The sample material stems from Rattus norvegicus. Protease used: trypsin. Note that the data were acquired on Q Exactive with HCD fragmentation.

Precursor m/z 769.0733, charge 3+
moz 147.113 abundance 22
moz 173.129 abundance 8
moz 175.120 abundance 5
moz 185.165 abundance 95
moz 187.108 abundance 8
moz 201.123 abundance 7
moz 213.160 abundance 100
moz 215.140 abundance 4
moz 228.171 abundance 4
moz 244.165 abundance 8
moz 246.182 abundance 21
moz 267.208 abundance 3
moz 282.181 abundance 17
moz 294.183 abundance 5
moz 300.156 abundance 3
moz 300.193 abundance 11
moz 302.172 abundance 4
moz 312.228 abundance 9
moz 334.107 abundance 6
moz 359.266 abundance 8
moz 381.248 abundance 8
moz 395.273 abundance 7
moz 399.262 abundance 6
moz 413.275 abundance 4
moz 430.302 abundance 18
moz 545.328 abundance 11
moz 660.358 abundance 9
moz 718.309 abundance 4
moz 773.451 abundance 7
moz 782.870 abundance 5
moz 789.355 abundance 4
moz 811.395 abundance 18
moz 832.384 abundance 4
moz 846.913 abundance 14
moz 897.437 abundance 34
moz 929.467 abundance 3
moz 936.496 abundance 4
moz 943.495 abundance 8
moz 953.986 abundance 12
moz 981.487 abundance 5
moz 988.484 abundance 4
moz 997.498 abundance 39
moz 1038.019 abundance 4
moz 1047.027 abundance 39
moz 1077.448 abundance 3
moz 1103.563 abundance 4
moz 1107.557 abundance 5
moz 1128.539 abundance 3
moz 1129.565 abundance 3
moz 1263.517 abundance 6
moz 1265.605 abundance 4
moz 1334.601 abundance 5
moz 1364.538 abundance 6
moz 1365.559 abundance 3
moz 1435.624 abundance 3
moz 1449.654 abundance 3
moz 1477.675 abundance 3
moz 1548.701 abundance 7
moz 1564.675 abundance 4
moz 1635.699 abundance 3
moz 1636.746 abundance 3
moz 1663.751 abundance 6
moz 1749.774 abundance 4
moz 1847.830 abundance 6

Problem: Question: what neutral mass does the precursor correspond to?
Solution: 2304.198 Da; that is (m/z − 1.00728) times 3.

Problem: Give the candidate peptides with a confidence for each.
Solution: VLVSLTAGGRDEGNYLDDALVK
P(correct): 99%

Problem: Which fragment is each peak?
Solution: b2 at 213.160, a2 at 185.165, y19++ at 997.498, y20++ at 1047.027, y17++ at 897.437, y1 at 147.113, y2 at 246.182, y4 at 430.302, y15++ at 811.395, int LVS-H2O at 282.181, y16++ at 846.913, y18++ at 953.986, int LVS at 300.193, y5 at 545.328, b3 at 312.228, y6 at 660.358, y3 at 359.266, int VS at 187.108, b4-H2O at 381.248, int SL-CO at 173.129, y7 at 773.451, int SL at 201.123, b4 at 399.262, y10 at 1107.557, y12-NH3 at 1334.601, int LT at 215.140, y20-H2O++ at 1038.019, y8 at 936.496, y21++ at 1103.563, int SLT at 302.172, y4-NH3 at 413.275, y19-H2O++ at 988.484, y2-H2O at 228.171, b18-H2O++ at 929.467, int DAL at 300.156

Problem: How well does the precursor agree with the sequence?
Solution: Theory gives m/z 769.0727; the error is then +0.8 ppm.

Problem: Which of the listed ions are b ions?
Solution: b2, b3 and b4.

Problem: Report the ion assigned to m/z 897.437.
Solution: The peak at m/z 897.437 is the ion y17++, which here means the last 17 residues (TAGGRDEGNYLDDALVK), charge 2+.

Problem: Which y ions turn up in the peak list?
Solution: y1, y2, y3, y4, y5, y6, y7, y8, y10, y15, y16, y17, y18, y19, y20 and y21.